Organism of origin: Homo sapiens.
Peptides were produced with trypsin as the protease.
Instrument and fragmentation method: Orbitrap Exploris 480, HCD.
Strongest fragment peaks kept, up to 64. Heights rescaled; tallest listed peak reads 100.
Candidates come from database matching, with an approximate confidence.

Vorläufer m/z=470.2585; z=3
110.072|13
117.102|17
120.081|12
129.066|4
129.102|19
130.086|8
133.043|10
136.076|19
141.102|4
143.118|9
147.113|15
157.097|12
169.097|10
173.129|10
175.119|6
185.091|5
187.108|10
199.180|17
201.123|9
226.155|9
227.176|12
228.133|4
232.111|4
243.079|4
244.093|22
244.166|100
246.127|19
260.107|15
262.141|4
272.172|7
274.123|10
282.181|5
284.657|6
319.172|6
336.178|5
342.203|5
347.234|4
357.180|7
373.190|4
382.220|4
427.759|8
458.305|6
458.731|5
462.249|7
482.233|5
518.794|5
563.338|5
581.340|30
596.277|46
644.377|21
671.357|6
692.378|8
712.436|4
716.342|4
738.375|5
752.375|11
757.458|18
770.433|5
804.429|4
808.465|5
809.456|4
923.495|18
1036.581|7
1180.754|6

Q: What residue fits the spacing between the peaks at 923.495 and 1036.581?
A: The gap is 113.086, which matches leucine or isoleucine (L/I), residue mass 113.084.

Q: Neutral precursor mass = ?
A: Take the m/z, subtract 1.00728, multiply what remains by 3, and you get 1407.754 Da.

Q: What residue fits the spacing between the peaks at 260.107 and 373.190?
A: A residue mass of 113.084, that of leucine or isoleucine (L/I), matches the observed gap of 113.083.

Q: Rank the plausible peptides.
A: VC(+57.02)LLDVQPHTVK - 99%

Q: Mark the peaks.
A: 110.072 (Imm-H) | 129.102 (y1-H2O) | 130.086 (y1-NH3) | 133.043 (Imm-C(cam)) | 147.113 (y1) | 232.111 (a2) | 260.107 (b2) | 342.203 (internal-LLD) | 347.234 (y3) | 373.190 (b3) | 462.249 (y8²⁺) | 518.794 (y9²⁺) | 581.340 (y5) | 692.378 (y6-NH3) | 808.465 (y7) | 923.495 (y8) | 1036.581 (y9)
Likely interfering peptide: VSLAGAC(+57.02)GVGGYGSR, 3+, precursor 470.90. Ions: 175.119 (y1) | 187.108 (b2) | 319.172 (y3) | 482.233 (y4) | 596.277 (y6) | 716.342 (b8)